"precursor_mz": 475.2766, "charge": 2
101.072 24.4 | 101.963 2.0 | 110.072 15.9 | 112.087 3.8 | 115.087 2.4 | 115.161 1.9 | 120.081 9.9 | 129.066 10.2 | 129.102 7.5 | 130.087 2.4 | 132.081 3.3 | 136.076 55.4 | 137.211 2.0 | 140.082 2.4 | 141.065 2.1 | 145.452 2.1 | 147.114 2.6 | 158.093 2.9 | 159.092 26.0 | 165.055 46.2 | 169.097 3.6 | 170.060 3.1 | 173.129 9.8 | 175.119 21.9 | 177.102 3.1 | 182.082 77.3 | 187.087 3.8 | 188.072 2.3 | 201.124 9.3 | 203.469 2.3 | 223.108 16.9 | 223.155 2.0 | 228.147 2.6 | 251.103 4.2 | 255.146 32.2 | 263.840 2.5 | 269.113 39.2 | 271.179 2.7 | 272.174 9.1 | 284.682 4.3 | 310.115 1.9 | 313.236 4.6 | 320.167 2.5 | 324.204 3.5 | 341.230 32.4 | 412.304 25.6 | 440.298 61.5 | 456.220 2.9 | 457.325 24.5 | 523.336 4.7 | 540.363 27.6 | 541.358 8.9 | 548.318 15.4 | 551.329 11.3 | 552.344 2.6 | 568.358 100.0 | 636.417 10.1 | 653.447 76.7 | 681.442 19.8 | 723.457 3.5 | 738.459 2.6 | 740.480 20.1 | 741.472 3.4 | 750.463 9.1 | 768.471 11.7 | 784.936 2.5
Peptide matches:
1. RALVQLSY | 99%
Modifications: none
Molecular formula: C43H72N12O12
Calculated monoisotopic mass: 948.5393 Da
Precursor mass error: -0.7 ppm
Matched intensity: 66%
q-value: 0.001
Protein match: S-adenosylmethionine synthase (eth-1, P48466)
Protein positions: 312-319
Protein's organism: Neurospora crassa
Measured neutral mass: 948.539 Da
Termini: one end was not made by the enzyme
Residues whose order the peaks leave open: R1-A2
What each peak is:
- y1, 182.082
- y2, 269.113
- b2, 228.147
- b3, 341.230
- b4, 440.298
- b5, 568.358
- b5^2+, 284.682
- b6, 681.442
- b7, 768.471
- y2-H2O, 251.103
- b3-NH3, 324.204
- b5-NH3, 551.329
- b7-H2O, 750.463
- a3, 313.236
- a4, 412.304
- a5, 540.363
- a6, 653.447
- a7, 740.480
- internal-LS-CO, 173.129
- internal-LS, 201.124
- Imm-Q, 101.072
- Imm-R-NH3, 112.087
- Imm-Y, 136.076

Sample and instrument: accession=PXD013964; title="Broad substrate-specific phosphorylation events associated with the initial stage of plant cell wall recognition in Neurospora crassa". The sample analysed here came from Neurospora crassa. Sample details: strain: FGSC 2489; genotype: wild type; medium: Vogel's salts, pre-grown on 2% sucrose; treatment: cellobiose; dose: 0.5%; time: 2 minute. The protein sample was treated with trypsin for digestion. Spectra from Q Exactive.